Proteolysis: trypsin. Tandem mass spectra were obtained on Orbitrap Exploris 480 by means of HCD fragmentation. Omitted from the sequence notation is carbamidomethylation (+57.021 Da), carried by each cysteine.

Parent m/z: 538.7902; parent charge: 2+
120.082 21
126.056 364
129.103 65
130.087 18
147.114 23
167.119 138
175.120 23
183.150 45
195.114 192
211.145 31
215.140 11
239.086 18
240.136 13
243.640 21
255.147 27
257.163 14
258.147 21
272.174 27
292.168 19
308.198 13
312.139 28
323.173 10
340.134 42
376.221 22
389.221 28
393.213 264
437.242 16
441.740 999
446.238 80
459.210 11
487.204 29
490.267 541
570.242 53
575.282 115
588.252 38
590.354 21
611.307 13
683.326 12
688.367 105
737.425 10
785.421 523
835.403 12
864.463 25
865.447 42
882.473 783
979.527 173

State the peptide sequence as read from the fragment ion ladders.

The neutral mass of the precursor (m/z 538.7902, 2+) is 1075.566 Da.

Here is the y series, read from the C-terminus and starting from water plus a proton (19.018):
y1 175.120: +156.102 = R
y2 272.174: +97.054 = P
y4 446.238: +174.064 = possibly S + S
y5 575.282: +129.044 = E
y6 688.367: +113.085 = L/I
y7 785.421: +97.054 = P
y8 882.473: +97.052 = P
y9 979.527: +97.054 = P
From the last y ion to the intact peptide (MH+): 97.05 = P

Starting from a proton (1.007), the b series reads from the N-terminus:
b2 195.114: +194.107 = possibly P + P
b3 292.168: +97.054 = P
b4 389.221: +97.053 = P

Reading, N- to C-terminus: PPPPLE<174.064>PR (unresolved stretches are given as masses). Leu and Ile weigh the same, so both are written L.

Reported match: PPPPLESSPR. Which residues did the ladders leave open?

174.064 = SS (calculated 174.064)
Its calculated mass is 1075.566 Da, and the precursor gives 1075.566.

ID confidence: very high
Assignments: 175.120 y1, 272.174 y2, 446.238 y4, 575.282 y5, 688.367 y6, 785.421 y7, 393.213 y7²⁺, 882.473 y8, 441.740 y8²⁺, 979.527 y9, 490.267 y9²⁺, 195.114 b2, 292.168 b3, 389.221 b4, 255.147 y2-NH3, 864.463 y8-H2O, 865.447 y8-NH3, 167.119 a2, 183.150 int(PL-CO), 211.145 int(PL), 308.198 int(PPL), 437.242 int(PPLE), 611.307 int(PPLESS)